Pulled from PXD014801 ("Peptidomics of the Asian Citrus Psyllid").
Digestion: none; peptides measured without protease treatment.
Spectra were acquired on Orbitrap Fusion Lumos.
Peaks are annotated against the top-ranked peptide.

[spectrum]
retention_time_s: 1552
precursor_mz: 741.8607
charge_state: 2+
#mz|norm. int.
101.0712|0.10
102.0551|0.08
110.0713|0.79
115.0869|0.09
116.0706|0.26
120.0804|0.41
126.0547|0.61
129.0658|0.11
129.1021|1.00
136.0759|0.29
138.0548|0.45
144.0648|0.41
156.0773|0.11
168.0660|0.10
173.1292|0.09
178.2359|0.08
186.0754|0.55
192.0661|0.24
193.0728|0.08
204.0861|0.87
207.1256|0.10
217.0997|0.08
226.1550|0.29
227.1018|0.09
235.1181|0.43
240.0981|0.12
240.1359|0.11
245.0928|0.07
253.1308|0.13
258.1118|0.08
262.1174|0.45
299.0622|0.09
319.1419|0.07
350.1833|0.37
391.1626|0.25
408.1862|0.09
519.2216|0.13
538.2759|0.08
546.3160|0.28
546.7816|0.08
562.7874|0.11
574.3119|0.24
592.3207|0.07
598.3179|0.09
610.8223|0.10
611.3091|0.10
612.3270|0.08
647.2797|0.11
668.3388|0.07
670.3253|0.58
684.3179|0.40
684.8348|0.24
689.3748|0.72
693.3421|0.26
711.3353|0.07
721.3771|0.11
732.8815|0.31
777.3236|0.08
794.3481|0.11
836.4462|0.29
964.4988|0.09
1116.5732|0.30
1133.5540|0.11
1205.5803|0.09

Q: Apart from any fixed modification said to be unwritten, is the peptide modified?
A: No modifications to list.

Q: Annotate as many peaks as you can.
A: 101.0712 (imm. Q) | 102.0551 (imm. E) | 110.0713 (imm. H) | 116.0706 (y1) | 120.0804 (imm. F) | 235.1181 (y2-H2O) | 245.0928 (b2-NH3) | 253.1308 (y2) | 262.1174 (b2) | 350.1833 (y3) | 391.1626 (b3) | 519.2216 (b4) | 538.2759 (y9-NH3++) | 546.7816 (y9++) | 574.3119 (int(PKNPH)) | 592.3207 (y5) | 611.3091 (y10++) | 647.2797 (b5) | 668.3388 (y11++) | 684.3179 (b11++) | 689.3748 (y6) | 777.3236 (b6-NH3) | 794.3481 (b6) | 836.4462 (y7) | 964.4988 (y8) | 1133.5540 (b9)

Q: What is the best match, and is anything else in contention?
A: FNEQQFPKNPHP (confidence 99%)

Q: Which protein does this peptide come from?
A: Uncharacterized protein LOC103509593 (LOC103509593, A0A1S4EC48), residues 203 to 214.

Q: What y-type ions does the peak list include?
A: y1, y2, y3, y5, y6, y7, y8, y9, y10 and y11.

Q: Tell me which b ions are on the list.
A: b2, b3, b4, b5, b6, b9 and b11.